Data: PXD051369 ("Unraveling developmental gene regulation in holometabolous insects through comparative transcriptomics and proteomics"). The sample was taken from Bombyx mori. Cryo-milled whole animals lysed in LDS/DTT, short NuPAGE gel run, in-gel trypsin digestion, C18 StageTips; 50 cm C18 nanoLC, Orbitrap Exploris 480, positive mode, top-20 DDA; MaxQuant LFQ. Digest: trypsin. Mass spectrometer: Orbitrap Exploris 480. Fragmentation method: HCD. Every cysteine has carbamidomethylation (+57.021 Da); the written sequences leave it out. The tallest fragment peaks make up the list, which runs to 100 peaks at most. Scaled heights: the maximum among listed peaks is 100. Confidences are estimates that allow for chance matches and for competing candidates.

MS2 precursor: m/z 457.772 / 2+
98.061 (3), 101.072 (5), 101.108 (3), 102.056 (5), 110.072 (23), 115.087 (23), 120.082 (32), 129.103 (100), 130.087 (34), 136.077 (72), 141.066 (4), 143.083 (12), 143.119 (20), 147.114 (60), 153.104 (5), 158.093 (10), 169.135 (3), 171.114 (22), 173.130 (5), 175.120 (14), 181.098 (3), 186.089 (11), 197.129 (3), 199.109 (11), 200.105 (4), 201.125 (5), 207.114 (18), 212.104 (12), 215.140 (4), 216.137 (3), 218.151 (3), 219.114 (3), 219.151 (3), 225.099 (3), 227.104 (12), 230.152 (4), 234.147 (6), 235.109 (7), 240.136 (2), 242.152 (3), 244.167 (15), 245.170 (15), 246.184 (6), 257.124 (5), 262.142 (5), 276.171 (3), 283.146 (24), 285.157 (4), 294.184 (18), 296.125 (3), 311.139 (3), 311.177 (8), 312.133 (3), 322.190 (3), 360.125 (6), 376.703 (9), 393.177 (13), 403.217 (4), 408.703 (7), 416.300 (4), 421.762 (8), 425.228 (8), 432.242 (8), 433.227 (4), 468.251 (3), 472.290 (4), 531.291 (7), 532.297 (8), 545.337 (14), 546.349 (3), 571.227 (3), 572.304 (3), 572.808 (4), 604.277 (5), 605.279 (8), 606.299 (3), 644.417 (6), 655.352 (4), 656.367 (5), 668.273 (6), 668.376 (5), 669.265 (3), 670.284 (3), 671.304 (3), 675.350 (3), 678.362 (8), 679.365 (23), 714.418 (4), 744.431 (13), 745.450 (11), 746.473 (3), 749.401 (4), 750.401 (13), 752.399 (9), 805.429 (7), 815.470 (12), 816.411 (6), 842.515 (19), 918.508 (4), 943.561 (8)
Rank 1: VAAQLGLDK - very strong, 99%
Modified residues: none
Calculated monoisotopic mass: 913.5233 Da
Matched intensity: 30%
Backbone bonds with an ion: 6 of 8
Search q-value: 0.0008
Source protein: HIT domain-containing protein (693069, A0A8R2C9G6)
Assignments:
| m/z | ion |
|---|---|
| 101.072 | Imm-Q |
| 101.108 | Imm-K |
| 129.103 | y1-H2O+ |
| 130.087 | y1-NH3+ |
| 143.119 | a2+ |
| 147.114 | y1+ |
| 153.104 | b2-H2O+ |
| 171.114 | b2+ |
| 242.152 | b3+ |
| 262.142 | y2+ |
| 545.337 | y5+ |
| 656.367 | y6-NH3+ |
| 744.431 | y7+ |
| 815.470 | y8+ |